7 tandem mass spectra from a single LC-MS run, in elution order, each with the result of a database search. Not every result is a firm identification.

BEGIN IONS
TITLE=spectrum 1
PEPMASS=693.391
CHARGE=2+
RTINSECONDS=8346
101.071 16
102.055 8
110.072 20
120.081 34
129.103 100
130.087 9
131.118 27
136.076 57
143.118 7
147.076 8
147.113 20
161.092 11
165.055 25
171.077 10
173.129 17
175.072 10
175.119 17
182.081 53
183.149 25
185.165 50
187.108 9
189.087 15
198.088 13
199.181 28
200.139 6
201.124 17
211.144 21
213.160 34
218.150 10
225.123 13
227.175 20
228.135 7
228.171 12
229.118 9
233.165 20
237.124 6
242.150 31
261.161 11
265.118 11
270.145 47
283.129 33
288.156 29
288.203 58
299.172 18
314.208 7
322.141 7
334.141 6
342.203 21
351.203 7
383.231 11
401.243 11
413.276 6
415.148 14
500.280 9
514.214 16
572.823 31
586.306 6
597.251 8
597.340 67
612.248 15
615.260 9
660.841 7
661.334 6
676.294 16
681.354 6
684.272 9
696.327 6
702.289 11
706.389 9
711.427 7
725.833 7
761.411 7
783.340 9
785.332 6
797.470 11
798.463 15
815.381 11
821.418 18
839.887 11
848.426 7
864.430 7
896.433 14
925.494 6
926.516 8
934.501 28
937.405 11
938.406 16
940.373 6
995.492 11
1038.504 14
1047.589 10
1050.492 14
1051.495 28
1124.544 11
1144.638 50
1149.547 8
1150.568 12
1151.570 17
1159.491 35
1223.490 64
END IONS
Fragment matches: y(1) +K (147.113) | y(3) +GF (351.203) | y(6) +NQI (706.389) | y(7) +D (821.418) | y(8) +L (934.501) | y(9) +L (1047.589) | y(10) +P (1144.638) | y(10)^2 (572.823) | b(2) +LQ (242.150) | y(1)-H2O (129.103) | y(1)-NH3 (130.087) | b(2)-NH3 (225.123) | immonium Q (101.071) | immonium F (120.081)
Match: LQPLLDNQIGFK, probability 0.90

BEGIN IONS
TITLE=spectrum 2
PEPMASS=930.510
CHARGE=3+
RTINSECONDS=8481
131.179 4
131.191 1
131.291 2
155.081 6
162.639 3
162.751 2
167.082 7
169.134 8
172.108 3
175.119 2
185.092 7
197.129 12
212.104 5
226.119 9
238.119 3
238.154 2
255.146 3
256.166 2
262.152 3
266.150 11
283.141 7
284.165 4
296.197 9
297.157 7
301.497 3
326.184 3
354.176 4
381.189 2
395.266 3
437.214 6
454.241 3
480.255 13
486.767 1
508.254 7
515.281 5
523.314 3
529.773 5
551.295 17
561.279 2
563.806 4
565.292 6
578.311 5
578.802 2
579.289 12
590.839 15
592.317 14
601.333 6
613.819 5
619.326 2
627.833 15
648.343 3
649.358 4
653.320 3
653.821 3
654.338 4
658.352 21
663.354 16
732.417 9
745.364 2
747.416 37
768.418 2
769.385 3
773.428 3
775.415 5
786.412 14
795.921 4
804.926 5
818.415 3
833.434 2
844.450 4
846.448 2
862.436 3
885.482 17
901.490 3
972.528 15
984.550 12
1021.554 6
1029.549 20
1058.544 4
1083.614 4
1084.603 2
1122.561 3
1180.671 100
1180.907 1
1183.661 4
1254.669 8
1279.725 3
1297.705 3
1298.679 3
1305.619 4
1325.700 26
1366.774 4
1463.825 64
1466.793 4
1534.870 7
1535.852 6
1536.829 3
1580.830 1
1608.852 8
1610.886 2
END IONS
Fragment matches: y(1) +R (175.119) | y(2) +S (262.152) | y(5) +PEL (601.333) | y(6) +G (658.352) | y(7) +Q (786.412) | y(8) +V (885.482) | y(9) +V (984.550) | y(10) +V (1083.614) | y(11) +P (1180.671) | y(11)^2 (590.839) | y(13) +SV (1366.774) | y(14) +P (1463.825) | y(14)^2 (732.417) | y(15) +A (1534.870) | y(22)^2 (1021.554) | b(4) (381.189) | b(5) +V (480.255) | b(6) +A (551.295) | b(7) +P (648.343) | b(8) +V (747.416) | b(10) +PG (901.490) | b(11) +A (972.528) | b(11)^2 (486.767) | b(12) +G (1029.549) | b(12)^2 (515.281) | b(13)^2 +P (563.806) | b(14)^2 +G (592.317) | b(15) +A (1254.669) | b(15)^2 (627.833) | b(16) +A (1325.700) | b(16)^2 (663.354) | b(19) +PSV (1608.852) | b(19)^2 (804.926) | y(7)-NH3 (769.385) | b(3)-H2O (226.119) | b(19)-H2O^2 (795.921) | b(20)-H2O^2 (844.450) | a(16) (1297.705) | internal PG (155.081) | internal PS-H2O (167.082) | internal PV-CO (169.134) | internal PS (185.092) | internal PV (197.129) | internal GPG (212.104) | internal QGP (283.141) | internal VPV (296.197) | internal PGAA (297.157) | internal VPVV (395.266) | internal PGAGPG (437.214)
Match: GVSHVAPVPGAGPGAAPSVPVVVQGPELSR selected as M+1, probability 0.99

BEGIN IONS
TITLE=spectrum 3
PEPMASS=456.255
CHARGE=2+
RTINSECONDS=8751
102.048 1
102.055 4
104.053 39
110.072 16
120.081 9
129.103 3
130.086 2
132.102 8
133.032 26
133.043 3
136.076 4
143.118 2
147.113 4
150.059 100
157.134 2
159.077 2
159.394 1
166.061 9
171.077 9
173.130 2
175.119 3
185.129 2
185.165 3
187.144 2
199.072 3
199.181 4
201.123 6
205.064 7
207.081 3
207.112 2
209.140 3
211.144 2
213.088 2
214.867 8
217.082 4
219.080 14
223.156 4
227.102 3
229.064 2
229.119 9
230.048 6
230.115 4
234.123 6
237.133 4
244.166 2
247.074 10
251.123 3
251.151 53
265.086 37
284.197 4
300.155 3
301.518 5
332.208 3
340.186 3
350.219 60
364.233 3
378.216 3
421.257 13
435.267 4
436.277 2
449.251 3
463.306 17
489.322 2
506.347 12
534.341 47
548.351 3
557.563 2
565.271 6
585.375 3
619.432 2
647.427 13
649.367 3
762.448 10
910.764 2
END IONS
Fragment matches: y(1) +M (150.059) | y(2) +D (265.086) | b(2) +LH (251.151) | b(3) +V (350.219) | b(4) +L (463.306) | b(5) +A (534.341) | b(6) +L (647.427) | b(7) +D (762.448) | y(2)-H2O (247.074) | b(3)-H2O (332.208) | a(2) (223.156) | a(5) (506.347) | a(6) (619.432) | internal LA-CO (157.134) | internal LA (185.129) | internal LD-CO (201.123) | internal HV-CO (209.140) | internal LD (229.119) | internal HV (237.133) | internal VLA (284.197) | internal ALD (300.155) | internal HVLA (421.257) | immonium M (104.053) | immonium H (110.072)
Match: LHVLALDM, probability 0.99

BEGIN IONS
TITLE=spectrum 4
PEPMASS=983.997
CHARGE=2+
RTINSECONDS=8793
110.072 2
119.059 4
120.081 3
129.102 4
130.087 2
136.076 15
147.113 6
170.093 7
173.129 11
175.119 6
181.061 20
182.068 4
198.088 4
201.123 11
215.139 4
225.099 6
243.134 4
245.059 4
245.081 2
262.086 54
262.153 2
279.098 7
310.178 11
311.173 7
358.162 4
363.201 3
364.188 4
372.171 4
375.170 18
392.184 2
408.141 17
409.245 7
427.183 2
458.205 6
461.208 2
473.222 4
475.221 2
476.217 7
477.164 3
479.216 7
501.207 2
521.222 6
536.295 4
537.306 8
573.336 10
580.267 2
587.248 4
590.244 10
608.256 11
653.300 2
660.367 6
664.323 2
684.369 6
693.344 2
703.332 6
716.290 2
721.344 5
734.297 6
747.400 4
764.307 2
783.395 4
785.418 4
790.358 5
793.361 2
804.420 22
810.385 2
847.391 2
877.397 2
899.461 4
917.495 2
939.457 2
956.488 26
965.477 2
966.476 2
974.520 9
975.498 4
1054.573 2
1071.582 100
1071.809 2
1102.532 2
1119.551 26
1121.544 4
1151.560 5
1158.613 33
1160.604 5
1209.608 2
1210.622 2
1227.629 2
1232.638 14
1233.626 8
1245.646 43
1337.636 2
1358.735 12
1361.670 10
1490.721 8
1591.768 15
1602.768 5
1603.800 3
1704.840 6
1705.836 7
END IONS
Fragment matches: y(1) +R (175.119) | y(2) +S (262.153) | y(3) +T (363.201) | y(5) +PL (573.336) | y(6) +S (660.367) | y(7) +S (747.400) | y(8) +G (804.420) | y(9) +L (917.495) | y(10) +G (974.520) | y(11) +P (1071.582) | y(11)^2 (536.295) | y(12) +S (1158.613) | y(13) +S (1245.646) | y(14) +L (1358.735) | b(2) +SI (201.123) | b(3) +Y (364.188) | b(4) +D (479.216) | b(5) +E (608.256) | b(6) +L (721.344) | b(15) (1490.721) | b(16) +L (1603.800) | b(17) +T (1704.840) | y(13)-H2O (1227.629) | b(4)-H2O (461.208) | b(5)-H2O (590.244) | b(6)-H2O (703.332) | b(7)-H2O (790.358) | b(8)-H2O (877.397) | a(2) (173.129) | a(5) (580.267) | a(6) (693.344) | internal LT (215.139) | internal EL (243.134) | internal YD (279.098) | internal DEL (358.162) | internal IYD (392.184) | internal YDE (408.141) | internal IYDE (521.222) | immonium Y (136.076) | b(17) 13C (1705.836)
Match: SIYDELSSPGLGSSPLTSR selected as M+1, probability 0.99

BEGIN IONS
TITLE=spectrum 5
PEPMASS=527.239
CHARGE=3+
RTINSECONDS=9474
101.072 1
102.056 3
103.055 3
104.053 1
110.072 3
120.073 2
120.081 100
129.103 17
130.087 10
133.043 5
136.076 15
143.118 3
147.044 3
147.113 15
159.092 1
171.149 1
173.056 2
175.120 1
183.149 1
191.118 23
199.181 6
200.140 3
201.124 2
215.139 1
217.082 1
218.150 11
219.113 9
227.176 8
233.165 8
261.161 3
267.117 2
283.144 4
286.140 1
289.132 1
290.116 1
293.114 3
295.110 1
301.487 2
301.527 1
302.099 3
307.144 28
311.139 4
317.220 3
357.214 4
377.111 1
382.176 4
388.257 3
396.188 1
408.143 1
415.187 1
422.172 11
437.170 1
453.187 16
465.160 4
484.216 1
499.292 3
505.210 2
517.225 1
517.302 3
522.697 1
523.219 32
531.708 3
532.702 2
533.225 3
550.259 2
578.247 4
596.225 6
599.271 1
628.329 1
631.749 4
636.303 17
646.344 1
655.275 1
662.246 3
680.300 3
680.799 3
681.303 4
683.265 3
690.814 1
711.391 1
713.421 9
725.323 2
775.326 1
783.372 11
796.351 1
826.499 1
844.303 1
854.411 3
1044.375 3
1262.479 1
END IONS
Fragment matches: y(1) +K (147.113) | y(2) +C[+57.0215] (307.144) | y(3) +D (422.172) | y(4) +T (523.219) | y(5) +I (636.303) | y(6) +F (783.372) | y(7) +A (854.411) | b(3) +IGD (286.140) | b(4) +E (415.187) | b(5) +Y (578.247) | b(7) +FA (796.351) | y(1)-H2O (129.103) | y(1)-NH3 (130.087) | y(2)-H2O (289.132) | y(2)-NH3 (290.116) | y(4)-H2O (505.210) | a(2) (143.118) | internal GD (173.056) | internal FA-CO (191.118) | internal IT (215.139) | internal TD (217.082) | internal FA (219.113) | internal FI-CO (233.165) | internal FI (261.161) | internal YF-CO (283.144) | internal EY (293.114) | internal GDE (302.099) | internal YF (311.139) | internal TDC[+57.0215] (377.111) | internal YFA (382.176) | internal DEY (408.143) | internal GDEY (465.160) | immonium E (102.056) | immonium F (120.081) | immonium C(cam) (133.043) | immonium Y (136.076)
Match: IGDEYFAFITDC[+57.0215]K selected as M+1, probability 0.90

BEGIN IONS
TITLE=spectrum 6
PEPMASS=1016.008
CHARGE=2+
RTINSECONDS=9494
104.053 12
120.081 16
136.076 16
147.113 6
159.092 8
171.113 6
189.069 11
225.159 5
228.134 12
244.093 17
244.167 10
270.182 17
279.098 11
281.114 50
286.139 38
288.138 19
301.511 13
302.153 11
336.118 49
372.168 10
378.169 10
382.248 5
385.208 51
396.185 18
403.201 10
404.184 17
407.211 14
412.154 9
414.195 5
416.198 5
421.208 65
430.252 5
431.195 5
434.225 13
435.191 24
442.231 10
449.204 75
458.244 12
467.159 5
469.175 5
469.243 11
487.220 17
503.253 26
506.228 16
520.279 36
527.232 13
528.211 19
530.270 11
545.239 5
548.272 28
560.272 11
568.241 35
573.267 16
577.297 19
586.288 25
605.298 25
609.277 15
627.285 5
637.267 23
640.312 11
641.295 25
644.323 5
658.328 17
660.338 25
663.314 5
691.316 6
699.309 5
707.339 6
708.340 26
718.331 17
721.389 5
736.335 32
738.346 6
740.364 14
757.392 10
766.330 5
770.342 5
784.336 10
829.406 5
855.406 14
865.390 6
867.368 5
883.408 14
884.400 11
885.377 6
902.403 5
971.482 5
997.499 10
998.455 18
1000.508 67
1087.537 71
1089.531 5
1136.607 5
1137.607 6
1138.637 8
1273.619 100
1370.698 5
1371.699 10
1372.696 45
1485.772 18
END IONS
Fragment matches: y(1) +K (147.113) | y(4) +SEA (434.225) | y(9) (1000.508) | y(10) +S (1087.537) | y(11) +W (1273.619) | y(12) +V (1372.696) | y(13) +L (1485.772) | b(2) +EN (244.093) | b(4) +LG (414.195) | b(5) +M (545.239) | b(6) +L (658.328) | b(7) +V (757.392) | y(6)-NH3 (644.323) | b(4)-H2O (396.185) | b(5)-H2O (527.232) | b(5)-NH3 (528.211) | b(6)-H2O (640.312) | b(6)-NH3 (641.295) | b(7)-NH3 (740.364) | internal LGM (302.153) | internal NLGM (416.198) | immonium M (104.053) | immonium W (159.092)
Match: ENLGMLVWSPNQNLSEAK selected as M+1, probability 0.98

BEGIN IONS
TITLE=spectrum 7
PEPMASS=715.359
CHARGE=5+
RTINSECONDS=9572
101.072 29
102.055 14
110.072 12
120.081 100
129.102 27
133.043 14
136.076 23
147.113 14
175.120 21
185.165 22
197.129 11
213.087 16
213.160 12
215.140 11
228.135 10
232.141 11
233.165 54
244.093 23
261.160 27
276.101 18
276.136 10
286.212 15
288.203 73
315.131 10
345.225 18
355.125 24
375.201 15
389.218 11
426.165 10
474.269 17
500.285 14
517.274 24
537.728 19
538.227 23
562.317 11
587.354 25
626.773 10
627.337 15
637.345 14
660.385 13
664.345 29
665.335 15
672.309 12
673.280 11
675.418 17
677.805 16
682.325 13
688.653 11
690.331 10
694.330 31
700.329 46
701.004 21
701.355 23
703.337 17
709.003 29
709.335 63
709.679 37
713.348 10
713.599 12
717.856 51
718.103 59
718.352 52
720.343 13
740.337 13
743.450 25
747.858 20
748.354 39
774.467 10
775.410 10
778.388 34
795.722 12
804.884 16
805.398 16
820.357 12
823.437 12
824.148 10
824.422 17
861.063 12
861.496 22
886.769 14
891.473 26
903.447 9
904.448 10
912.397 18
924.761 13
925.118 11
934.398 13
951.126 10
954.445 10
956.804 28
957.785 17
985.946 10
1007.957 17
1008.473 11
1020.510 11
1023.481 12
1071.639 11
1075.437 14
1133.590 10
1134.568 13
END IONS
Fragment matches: y(1) +R (175.120) | y(2) +I (288.203) | y(4) +PD (500.285) | y(5) +H (637.345) | y(7) +C[+57.0215]D (912.397) | y(16)^2 (954.445) | y(17)^3 +H (682.325) | y(20)^3 +NII (795.722) | y(25)^3 (956.804) | b(2) +LF (261.160) | b(3) +Q (389.218) | b(7) (703.337) | y(8)-NH3 (1008.473) | y(12)-NH3^2 (720.343) | b(22)-NH3^2 (1134.568) | a(2) (233.165) | internal DAG (244.093) | internal QDA (315.131) | internal NFI (375.201) | internal VNFI (474.269) | immonium Q (101.072) | immonium E (102.055) | immonium H (110.072) | immonium F (120.081) | immonium C(cam) (133.043)
Match: LFQDAGAPDGTLNIIHGQHEAVNFIC[+57.0215]DHPDIR selected as M+2, probability 0.75; LFQDAGAPDGTLN[+0.9840]IIHGQHEAVNFIC[+57.0215]DHPDIR selected as M+1, probability 0.10; other, probability 0.15
The 1 Da shift has two readings: isotope or deamidation.

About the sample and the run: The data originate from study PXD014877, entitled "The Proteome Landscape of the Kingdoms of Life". Sample details: organism: Gallus gallus; fraction: high-pH fraction 7. The proteins underwent trypsin digestion. The mass spectrometer used was Q Exactive, with HCD as the fragmentation method.